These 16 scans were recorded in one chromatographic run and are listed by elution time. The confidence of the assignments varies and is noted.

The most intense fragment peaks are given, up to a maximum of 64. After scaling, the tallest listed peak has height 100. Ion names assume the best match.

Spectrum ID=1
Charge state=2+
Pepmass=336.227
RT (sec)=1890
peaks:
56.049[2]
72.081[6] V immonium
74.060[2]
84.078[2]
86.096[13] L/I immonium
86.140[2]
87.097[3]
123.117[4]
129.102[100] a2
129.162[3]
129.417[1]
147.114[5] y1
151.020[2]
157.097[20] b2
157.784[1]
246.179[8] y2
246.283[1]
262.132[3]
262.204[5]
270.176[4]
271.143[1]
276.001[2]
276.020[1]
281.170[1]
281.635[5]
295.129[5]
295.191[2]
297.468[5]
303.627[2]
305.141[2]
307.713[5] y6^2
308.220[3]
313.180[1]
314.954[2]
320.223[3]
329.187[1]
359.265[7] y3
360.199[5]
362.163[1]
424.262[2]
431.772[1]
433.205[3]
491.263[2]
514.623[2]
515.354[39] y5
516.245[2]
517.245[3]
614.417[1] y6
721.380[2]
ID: GVGVIVK
Match confidence: 0.90
Share of listed intensity explained: 68%; Measured neutral mass: 670.439 Da

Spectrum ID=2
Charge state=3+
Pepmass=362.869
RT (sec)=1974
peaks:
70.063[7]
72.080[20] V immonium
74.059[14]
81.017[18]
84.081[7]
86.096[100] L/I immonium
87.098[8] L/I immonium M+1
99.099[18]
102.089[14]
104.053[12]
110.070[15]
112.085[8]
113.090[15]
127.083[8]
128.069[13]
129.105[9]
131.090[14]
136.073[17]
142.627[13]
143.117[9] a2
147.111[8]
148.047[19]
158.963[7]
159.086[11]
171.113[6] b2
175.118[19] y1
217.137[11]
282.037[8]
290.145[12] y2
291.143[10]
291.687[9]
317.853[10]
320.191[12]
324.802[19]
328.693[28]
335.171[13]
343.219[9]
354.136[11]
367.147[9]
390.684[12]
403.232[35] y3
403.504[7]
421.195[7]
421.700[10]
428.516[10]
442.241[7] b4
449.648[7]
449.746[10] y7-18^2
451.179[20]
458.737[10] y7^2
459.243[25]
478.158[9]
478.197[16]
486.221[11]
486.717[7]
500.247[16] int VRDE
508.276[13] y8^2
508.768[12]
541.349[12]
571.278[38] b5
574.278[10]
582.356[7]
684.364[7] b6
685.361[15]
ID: AVRDELLDR
Match confidence: 0.99
Share of listed intensity explained: 34%; Protein: NADH dehydrogenase (ndh, I3R4N5); Species: Haloferax mediterranei; Measured neutral mass: 1085.585 Da

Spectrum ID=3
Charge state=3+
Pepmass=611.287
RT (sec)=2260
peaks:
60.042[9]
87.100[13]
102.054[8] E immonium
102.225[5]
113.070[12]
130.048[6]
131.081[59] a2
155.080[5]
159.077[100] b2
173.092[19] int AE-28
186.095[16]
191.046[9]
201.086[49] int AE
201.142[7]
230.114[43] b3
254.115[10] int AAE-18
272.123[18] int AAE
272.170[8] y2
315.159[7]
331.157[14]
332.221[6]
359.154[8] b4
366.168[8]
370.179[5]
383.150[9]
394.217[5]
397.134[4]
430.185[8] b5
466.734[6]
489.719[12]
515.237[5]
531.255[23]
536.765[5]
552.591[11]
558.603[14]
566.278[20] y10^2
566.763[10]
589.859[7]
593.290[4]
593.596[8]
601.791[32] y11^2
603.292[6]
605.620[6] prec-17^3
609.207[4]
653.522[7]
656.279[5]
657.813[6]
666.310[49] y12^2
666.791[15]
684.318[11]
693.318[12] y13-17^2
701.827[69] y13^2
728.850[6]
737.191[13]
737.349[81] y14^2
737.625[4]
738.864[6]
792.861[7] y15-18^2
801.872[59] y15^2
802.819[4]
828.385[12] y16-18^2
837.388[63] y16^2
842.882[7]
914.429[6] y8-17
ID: SAAEAAEAAEEAESSRPR
Match confidence: 0.90
Share of listed intensity explained: 69%; Protein: 2-oxo acid dehydrogenase subunit E2 (pdhC, I3R8Q8); Species: Haloferax mediterranei; Measured neutral mass: 1830.839 Da

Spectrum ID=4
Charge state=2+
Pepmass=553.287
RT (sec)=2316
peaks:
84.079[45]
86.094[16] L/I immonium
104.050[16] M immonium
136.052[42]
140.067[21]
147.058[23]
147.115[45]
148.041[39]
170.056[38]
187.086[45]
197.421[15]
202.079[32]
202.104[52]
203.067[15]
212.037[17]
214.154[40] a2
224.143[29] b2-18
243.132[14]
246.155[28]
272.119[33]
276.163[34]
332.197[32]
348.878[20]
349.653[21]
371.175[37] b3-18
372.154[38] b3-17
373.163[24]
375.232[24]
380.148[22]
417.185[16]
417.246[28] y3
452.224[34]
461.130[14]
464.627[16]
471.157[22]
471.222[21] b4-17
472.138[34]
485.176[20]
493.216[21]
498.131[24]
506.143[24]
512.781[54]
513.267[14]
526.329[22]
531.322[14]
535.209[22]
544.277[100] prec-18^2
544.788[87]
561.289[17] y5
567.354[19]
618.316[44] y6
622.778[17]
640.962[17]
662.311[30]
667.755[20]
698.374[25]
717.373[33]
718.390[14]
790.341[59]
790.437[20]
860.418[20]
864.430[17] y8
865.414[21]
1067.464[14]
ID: QLM(ox)VGSGLER
Match confidence: 0.90
Share of listed intensity explained: 22%; Protein: Aspartate--tRNA(Asp/Asn) ligase (aspS, I3R2A4); Species: Haloferax mediterranei; Measured neutral mass: 1104.559 Da

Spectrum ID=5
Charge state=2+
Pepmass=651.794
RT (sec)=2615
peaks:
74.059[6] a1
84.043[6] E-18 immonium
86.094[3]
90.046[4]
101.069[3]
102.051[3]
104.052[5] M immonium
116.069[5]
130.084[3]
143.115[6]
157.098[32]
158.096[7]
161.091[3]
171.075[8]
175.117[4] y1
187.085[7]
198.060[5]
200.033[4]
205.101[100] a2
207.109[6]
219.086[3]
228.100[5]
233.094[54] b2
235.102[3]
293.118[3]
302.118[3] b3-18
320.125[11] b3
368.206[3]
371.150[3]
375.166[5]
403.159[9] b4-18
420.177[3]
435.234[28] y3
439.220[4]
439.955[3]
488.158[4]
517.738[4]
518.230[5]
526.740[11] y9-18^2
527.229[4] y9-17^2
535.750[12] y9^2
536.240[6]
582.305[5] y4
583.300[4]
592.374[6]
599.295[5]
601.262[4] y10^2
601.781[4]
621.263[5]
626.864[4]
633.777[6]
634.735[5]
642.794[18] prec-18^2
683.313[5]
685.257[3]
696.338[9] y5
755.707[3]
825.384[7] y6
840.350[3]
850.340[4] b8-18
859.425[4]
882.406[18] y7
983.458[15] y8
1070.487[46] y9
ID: TMSTGENFPYR
Match confidence: 0.99
Share of listed intensity explained: 64%; Protein: Cytochrome B (norB, I3R6L7); Species: Haloferax mediterranei; Measured neutral mass: 1301.573 Da

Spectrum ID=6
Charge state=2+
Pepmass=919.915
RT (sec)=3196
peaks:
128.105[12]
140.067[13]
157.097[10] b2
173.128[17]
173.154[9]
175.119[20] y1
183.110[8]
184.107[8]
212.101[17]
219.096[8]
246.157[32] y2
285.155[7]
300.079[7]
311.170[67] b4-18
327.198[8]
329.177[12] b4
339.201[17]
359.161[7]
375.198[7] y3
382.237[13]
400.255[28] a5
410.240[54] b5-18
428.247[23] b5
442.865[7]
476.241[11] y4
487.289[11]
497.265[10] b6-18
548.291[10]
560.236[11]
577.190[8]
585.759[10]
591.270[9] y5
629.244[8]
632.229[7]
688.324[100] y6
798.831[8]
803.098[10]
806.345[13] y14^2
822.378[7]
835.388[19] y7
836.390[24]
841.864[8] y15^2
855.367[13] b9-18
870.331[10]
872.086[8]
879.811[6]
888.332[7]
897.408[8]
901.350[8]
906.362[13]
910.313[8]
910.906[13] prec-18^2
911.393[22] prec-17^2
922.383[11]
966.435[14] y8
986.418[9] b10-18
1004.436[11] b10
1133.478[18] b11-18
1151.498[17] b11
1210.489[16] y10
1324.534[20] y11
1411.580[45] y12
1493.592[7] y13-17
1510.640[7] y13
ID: VGATVSNDEMFPDTEAR
Match confidence: 0.99
Share of listed intensity explained: 65%; Protein: 4-aminobutyrate aminotransferase (gabT, I3R6J3); Species: Haloferax mediterranei; Measured neutral mass: 1837.815 Da

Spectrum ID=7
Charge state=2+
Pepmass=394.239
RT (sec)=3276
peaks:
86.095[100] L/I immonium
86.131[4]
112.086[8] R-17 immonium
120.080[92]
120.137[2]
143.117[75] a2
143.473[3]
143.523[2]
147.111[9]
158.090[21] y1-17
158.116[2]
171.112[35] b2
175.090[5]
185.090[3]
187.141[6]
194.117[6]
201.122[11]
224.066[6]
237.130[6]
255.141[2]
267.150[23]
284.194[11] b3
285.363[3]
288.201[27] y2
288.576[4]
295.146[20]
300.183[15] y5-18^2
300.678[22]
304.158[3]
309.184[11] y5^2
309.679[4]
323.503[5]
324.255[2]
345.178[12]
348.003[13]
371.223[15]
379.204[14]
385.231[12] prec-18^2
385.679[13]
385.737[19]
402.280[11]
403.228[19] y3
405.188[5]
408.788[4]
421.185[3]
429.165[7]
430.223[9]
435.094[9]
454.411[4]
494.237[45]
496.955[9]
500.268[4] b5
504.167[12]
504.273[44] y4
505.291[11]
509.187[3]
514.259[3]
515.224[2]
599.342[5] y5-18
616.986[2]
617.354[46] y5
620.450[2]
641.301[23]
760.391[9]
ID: GLLTDLR
Match confidence: 0.90
Share of listed intensity explained: 46%; Protein: GTP-binding protein (gbp3, I3R8Y6); Species: Haloferax mediterranei; Measured neutral mass: 786.463 Da

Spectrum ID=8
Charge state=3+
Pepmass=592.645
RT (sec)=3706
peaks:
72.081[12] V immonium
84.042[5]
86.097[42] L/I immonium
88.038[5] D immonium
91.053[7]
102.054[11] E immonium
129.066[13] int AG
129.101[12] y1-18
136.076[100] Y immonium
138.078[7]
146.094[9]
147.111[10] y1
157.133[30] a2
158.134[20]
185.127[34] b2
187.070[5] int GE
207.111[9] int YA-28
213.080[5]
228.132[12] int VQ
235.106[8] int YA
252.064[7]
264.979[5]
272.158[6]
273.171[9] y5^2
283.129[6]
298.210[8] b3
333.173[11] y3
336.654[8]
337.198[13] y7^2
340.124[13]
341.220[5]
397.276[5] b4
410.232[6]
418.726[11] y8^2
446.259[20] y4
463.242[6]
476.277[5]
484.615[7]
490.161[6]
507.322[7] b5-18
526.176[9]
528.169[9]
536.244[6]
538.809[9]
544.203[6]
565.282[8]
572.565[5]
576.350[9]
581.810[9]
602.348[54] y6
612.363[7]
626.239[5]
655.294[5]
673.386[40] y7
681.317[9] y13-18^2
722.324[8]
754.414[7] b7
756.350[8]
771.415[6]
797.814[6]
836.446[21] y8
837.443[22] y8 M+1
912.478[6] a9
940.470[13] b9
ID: AIIVQNDGEYAGVIGEK
Match confidence: 0.99
Share of listed intensity explained: 69%; Protein: CBS domain-containing protein (cbs, I3R769); Species: Haloferax mediterranei; Measured neutral mass: 1774.913 Da

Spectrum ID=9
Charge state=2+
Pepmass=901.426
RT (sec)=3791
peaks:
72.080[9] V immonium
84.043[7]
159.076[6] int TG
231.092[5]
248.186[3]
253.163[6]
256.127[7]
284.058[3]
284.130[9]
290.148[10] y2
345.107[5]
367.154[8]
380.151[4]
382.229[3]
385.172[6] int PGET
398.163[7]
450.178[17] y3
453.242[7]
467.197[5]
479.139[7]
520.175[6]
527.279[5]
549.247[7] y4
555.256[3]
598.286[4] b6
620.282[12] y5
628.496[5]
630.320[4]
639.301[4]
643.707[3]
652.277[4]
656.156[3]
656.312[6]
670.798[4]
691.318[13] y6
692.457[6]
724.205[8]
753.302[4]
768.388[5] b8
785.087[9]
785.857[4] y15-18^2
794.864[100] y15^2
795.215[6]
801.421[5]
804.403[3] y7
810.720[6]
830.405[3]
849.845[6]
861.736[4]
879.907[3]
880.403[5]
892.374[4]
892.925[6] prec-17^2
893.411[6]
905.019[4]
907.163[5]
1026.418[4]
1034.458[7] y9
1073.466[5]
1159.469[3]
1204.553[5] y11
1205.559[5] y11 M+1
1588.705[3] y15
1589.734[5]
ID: VNPGETGLDDIAAVC(cam)DR
Match confidence: 0.99
Share of listed intensity explained: 49%; Protein: Citryl-CoA lyase (citE, I3R4R4); Species: Haloferax mediterranei; Measured neutral mass: 1800.837 Da

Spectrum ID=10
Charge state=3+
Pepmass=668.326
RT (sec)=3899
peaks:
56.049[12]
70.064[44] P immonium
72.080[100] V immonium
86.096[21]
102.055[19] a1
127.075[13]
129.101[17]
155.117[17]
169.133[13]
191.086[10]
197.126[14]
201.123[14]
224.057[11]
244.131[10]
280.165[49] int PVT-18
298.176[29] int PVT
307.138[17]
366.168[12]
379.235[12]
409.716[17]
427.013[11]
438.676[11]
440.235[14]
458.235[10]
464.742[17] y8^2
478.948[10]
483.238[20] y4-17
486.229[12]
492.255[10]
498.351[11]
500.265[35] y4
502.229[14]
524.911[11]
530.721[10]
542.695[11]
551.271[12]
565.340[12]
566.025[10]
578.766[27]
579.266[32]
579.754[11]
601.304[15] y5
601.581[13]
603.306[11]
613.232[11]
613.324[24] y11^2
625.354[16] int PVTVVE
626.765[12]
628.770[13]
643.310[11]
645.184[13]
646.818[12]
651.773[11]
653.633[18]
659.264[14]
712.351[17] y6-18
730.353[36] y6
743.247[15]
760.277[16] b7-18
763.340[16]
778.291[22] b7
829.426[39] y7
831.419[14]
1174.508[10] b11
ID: EGM(ox)EESVPVTVVETPPMR
Match confidence: 0.90
Share of listed intensity explained: 45%; Protein: Large ribosomal subunit protein uL3 (rplC, I3R7Q9); Species: Haloferax mediterranei; Measured neutral mass: 2001.956 Da

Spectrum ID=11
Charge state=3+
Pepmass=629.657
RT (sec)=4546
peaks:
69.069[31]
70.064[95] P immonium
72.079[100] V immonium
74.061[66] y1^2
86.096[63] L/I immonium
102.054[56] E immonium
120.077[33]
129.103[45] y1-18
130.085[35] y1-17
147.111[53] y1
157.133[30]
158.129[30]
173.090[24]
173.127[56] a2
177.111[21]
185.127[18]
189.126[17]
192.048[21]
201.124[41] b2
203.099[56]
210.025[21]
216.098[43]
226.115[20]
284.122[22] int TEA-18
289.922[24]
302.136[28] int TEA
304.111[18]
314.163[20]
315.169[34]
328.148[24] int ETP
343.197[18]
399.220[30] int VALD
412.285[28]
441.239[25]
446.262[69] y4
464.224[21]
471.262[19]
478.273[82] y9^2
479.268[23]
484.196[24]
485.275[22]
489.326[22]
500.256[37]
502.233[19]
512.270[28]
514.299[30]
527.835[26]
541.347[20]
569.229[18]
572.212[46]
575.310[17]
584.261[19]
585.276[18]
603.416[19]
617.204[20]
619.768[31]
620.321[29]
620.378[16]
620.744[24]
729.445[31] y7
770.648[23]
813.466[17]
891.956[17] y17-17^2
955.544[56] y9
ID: SITEAAEETPELAVALDK
Match confidence: 0.90
Share of listed intensity explained: 46%; Protein: Ribulose bisphosphate carboxylase (rbcL, I3R375); Species: Haloferax mediterranei; Measured neutral mass: 1885.949 Da

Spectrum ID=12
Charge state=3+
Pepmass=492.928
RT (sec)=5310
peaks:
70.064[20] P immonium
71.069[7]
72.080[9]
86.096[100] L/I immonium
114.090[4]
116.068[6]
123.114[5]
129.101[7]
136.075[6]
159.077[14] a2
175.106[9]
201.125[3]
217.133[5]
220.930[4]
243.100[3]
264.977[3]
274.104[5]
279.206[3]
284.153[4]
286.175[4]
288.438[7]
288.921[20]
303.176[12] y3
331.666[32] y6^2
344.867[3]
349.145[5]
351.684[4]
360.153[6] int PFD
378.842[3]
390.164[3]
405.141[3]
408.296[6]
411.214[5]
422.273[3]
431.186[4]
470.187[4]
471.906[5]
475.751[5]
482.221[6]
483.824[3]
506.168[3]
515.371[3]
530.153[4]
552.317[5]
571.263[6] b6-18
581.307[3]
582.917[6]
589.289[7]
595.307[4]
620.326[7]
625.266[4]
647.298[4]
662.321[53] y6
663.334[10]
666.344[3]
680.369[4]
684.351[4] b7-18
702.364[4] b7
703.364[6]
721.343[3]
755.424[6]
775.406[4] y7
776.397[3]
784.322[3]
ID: DATTSLLLPFDAGR
Match confidence: 0.90
Share of listed intensity explained: 49%; Protein: Uncharacterized protein (HFX_0993, I3R3A1); Species: Haloferax mediterranei; Measured neutral mass: 1475.762 Da

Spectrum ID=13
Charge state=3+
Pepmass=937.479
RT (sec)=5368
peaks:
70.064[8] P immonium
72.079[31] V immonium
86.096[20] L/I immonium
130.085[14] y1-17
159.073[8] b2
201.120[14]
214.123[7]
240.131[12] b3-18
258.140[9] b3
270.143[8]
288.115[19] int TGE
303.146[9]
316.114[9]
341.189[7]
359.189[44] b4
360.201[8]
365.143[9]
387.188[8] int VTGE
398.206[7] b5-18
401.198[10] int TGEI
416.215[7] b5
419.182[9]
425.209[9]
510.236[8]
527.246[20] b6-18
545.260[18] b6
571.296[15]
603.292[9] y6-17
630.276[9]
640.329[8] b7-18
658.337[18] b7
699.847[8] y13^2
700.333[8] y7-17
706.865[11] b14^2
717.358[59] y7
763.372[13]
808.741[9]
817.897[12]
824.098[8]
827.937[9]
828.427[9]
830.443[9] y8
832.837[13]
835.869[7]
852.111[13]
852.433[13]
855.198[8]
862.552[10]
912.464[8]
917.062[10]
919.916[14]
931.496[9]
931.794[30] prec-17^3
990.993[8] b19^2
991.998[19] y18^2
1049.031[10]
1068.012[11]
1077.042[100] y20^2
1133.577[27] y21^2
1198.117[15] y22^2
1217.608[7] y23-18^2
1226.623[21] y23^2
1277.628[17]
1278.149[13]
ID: ASVTGEIGLDDVRVPEENVLPGVEGMK
Match confidence: 0.90
Share of listed intensity explained: 64%; Protein: glutaryl-CoA dehydrogenase (ETF) (acd_1, I3R142); Species: Haloferax mediterranei; Measured neutral mass: 2809.415 Da

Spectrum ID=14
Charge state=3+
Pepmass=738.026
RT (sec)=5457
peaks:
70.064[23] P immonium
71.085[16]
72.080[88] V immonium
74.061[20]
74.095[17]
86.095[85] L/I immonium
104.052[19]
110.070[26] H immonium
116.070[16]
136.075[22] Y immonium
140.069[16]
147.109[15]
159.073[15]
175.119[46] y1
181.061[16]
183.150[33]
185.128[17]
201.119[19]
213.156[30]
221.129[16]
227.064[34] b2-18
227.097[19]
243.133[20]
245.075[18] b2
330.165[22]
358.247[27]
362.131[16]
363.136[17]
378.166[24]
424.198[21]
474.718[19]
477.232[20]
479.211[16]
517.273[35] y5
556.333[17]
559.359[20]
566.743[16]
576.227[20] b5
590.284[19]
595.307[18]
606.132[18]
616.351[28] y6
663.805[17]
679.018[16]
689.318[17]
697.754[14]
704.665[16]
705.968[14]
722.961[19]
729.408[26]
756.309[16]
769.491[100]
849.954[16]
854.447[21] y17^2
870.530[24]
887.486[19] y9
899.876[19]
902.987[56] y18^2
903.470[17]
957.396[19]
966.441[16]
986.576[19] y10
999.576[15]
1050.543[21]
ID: EDYPAVADHEVVSALVAAAER
Match confidence: 0.90
Share of listed intensity explained: 35%; Protein: Nucleoside phosphorylase (udp, I3R534); Species: Haloferax mediterranei; Measured neutral mass: 2211.056 Da

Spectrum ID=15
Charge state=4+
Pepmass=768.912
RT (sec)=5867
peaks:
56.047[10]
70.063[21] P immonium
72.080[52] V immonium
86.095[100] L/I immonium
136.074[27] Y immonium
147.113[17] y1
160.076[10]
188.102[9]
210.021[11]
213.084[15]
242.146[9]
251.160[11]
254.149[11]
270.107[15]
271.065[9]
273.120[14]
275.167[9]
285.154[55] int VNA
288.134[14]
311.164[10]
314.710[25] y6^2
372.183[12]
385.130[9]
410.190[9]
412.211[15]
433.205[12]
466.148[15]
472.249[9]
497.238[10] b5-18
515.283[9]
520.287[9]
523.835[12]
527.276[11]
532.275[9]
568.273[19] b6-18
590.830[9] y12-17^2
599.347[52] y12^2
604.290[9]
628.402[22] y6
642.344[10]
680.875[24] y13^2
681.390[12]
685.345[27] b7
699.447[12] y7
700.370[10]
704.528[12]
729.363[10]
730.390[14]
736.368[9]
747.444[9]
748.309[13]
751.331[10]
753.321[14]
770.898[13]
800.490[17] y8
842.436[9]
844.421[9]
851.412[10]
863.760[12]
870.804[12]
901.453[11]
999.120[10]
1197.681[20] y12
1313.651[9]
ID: ADIQSAVSAATNLSVNAVYPTAQTAPSLIAK
Match confidence: 0.60
Also possible: something else (0.40)
Measured neutral mass: 3071.619 Da

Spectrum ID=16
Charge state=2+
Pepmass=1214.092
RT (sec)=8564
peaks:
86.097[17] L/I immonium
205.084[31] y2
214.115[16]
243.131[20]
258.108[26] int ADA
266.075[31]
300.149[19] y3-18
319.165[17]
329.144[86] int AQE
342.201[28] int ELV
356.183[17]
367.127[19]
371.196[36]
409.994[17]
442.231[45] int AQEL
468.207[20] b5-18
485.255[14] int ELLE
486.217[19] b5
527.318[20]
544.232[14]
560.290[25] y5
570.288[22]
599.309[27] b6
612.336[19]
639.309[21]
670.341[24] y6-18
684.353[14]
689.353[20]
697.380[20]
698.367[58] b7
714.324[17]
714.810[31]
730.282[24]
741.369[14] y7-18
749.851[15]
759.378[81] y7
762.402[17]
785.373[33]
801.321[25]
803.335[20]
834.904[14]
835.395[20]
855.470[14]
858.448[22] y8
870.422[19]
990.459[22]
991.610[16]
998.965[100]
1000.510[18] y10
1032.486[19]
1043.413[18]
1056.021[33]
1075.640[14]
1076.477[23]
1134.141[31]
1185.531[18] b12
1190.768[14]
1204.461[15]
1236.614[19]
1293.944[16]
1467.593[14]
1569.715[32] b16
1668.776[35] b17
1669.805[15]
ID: LGADELVDADADELAAVAQELLEG
Match confidence: 0.90
Share of listed intensity explained: 41%; Protein: Transcriptional regulator (HFX_2853, I3R8G3); Species: Haloferax mediterranei; Measured neutral mass: 2426.169 Da

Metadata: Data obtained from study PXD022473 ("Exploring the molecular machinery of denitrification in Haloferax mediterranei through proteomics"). The sample was obtained from Haloferax mediterranei ATCC 33500. Sample conditions: strain: R-4 (ATCC 33500); material: membrane fraction (detergent micelles); genotype: wild type; treatment: anaerobic with 50 mM nitrate (denitrifying); time: 6 days anaerobic incubation; medium: 20% salt water with 0.5% yeast extract; extract: Triton X-100 solubilised membrane proteins; method: reversed-phase peptide LC, positive ESI QTOF, Auto MS/MS. The sample was digested using trypsin. Fragmentation by CID.